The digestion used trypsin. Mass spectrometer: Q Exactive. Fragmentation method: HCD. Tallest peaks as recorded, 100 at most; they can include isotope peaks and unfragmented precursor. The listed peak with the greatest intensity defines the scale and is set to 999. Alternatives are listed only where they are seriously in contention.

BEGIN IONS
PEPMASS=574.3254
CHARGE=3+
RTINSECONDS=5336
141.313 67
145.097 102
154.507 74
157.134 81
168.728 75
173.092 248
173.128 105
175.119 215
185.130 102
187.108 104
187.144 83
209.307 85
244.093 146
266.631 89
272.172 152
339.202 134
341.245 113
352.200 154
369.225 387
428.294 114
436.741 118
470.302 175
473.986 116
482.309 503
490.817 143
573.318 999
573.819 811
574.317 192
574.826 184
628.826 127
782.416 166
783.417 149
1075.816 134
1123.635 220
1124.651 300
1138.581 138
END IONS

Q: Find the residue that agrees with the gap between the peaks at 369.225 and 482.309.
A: Observed difference: 113.084. Matching residue: leucine or isoleucine (L/I). Residue mass: 113.084.

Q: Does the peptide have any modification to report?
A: None to report.

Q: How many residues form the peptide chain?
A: Peptide length = 16 residues.

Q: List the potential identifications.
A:
* TALALLDQLANDLPPR | almost certain

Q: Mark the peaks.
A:
175.119,y1
272.172,y2
369.225,y3
482.309,y4
782.416,y7
1138.581,y10
173.092,b2
470.302,b5
352.200,y3-NH3
339.202,b4-H2O
145.097,a2
157.134,int(AL-CO)
185.130,int(AL)
244.093,int(DQ)
783.417,y7 isotope